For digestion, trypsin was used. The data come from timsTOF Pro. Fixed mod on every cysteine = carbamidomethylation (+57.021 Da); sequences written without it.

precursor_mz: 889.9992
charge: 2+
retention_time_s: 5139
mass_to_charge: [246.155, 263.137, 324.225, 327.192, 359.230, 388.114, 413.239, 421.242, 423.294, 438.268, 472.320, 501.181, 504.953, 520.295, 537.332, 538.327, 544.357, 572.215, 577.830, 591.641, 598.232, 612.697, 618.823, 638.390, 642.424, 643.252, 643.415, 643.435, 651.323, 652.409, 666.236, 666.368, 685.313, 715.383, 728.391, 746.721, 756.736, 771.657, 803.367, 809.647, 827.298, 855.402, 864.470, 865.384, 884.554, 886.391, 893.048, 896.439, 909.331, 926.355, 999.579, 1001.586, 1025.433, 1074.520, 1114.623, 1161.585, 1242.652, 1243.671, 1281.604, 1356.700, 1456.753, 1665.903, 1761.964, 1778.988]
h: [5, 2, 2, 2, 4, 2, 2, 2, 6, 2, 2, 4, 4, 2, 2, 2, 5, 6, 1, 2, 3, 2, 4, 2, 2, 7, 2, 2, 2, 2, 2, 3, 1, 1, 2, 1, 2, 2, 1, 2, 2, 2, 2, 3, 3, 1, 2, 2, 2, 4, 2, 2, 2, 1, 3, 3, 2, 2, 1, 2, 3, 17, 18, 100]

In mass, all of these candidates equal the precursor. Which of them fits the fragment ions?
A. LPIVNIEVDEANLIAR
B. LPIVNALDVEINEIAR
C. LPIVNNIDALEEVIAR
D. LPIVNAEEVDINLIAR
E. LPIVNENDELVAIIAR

Choice E (LPIVNENDELVAIIAR). The b and y ions that match come to 9 for A, 8 for B, 8 for C, 9 for D and 12 for E.

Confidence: 0.99
Matched peaks: y2 (246.16); b3 (324.23); y3 (359.23); b4 (423.29); y4 (472.32); b5 (537.33); y6 (642.42); b6 (666.37); y13^2+ (728.39); y8 (884.55); y9 (999.58); y11 (1242.65); y12 (1356.70); y15 (1665.90); parent (1778.99)